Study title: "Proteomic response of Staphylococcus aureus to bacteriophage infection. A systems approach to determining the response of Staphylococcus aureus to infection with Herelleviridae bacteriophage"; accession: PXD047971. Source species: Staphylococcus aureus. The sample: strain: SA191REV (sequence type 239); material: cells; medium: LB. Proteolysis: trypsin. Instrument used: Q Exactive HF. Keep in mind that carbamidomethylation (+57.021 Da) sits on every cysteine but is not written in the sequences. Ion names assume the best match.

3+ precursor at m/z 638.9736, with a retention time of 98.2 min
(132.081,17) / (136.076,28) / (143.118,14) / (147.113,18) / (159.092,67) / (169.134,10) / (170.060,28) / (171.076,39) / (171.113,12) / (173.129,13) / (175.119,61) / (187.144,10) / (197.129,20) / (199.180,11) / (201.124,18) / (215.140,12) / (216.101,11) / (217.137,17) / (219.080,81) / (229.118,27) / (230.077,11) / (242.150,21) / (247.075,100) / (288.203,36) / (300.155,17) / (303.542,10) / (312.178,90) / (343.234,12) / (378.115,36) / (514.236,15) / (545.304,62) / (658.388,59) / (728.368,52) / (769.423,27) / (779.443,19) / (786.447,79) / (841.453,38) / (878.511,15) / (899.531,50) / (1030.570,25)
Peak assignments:
m/z 159.092: imm W
m/z 175.119: y1
m/z 242.150: internal AGL
m/z 312.178: y2
m/z 514.236: y4
m/z 728.368: y6
m/z 841.453: y7
Possible identities: {"WCASAGLDNVITLSDHR": 0.90}
Modifications: only the fixed ones | Calculated mass: 1913.9054 Da | Intensity explained: 27% | Backbone bonds with an ion: 5 of 16 | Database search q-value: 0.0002 | Organism: Staphylococcus aureus | Observed mass: 1913.899 Da | Order not fixed by the main ion series: W1-V10, T12-L13, S14-D15